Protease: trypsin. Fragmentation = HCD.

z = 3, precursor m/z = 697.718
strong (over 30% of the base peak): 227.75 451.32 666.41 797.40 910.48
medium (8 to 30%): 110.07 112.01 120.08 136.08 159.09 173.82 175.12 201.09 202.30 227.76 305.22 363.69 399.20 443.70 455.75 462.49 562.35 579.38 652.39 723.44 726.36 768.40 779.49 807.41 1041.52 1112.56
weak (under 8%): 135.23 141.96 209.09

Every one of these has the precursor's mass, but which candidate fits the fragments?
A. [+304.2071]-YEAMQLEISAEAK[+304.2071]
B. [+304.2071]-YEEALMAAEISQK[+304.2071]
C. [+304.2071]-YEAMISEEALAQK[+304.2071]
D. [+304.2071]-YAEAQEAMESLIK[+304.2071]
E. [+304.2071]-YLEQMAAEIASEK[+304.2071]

B - [+304.2071]-YEEALMAAEISQK[+304.2071]. The number of matched b and y ions is 1 for A, 9 for B, 2 for C, 1 for D and 1 for E.

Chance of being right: 99%
Fragment ions: 136.08 is Y immonium, 201.09 is EA internal, 305.22 is tag ion, 451.32 is y1, 562.35 is y2-NH3, 579.38 is y2, 666.41 is y3, 726.36 is b3, 779.49 is y4, 797.40 is b4, 910.48 is b5, 1041.52 is b6, 1112.56 is b7